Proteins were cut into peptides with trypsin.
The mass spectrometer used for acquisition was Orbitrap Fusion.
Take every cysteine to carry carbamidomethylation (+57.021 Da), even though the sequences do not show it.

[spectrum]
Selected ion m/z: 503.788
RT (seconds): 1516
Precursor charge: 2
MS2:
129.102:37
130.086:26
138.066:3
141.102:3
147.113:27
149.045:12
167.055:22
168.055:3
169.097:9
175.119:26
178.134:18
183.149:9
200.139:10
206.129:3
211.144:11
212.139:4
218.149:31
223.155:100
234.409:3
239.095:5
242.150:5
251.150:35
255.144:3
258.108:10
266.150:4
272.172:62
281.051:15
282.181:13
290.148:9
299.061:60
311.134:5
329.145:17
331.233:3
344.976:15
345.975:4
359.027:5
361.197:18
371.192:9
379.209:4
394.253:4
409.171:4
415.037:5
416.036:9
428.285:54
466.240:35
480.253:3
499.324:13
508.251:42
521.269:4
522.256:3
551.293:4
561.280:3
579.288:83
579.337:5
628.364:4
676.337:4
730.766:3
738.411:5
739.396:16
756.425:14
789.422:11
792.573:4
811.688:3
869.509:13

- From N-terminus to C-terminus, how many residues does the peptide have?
  It contains 9 residues.

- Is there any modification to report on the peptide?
  No.

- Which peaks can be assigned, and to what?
  y1 at 147.113 | y2 at 218.149 | y3 at 331.233 | y4 at 428.285 | y5 at 499.324 | y6 at 628.364 | y7 at 756.425 | y8 at 869.509 | b2 at 251.150 | b3 at 379.209 | b4 at 508.251 | b5 at 579.288 | b5^2+ at 290.148 | b6 at 676.337 | b7 at 789.422 | y1-H2O at 129.102 | y1-NH3 at 130.086 | y2-H2O at 200.139 | y7-H2O at 738.411 | y7-NH3 at 739.396 | b3-H2O at 361.197 | b5-H2O at 561.280 | a2 at 223.155 | a4 at 480.253 | a5 at 551.293 | internal-AP-CO at 141.102 | internal-AP at 169.097 | internal-PL-CO at 183.149 | internal-PL at 211.144 | internal-IQ at 242.150 | internal-QE at 258.108 | internal-APL at 282.181 | internal-QEA-H2O at 311.134 | internal-QEA at 329.145 | internal-IQE at 371.192

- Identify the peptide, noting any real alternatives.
  HIQEAPLAK
Confidence: confident, 99%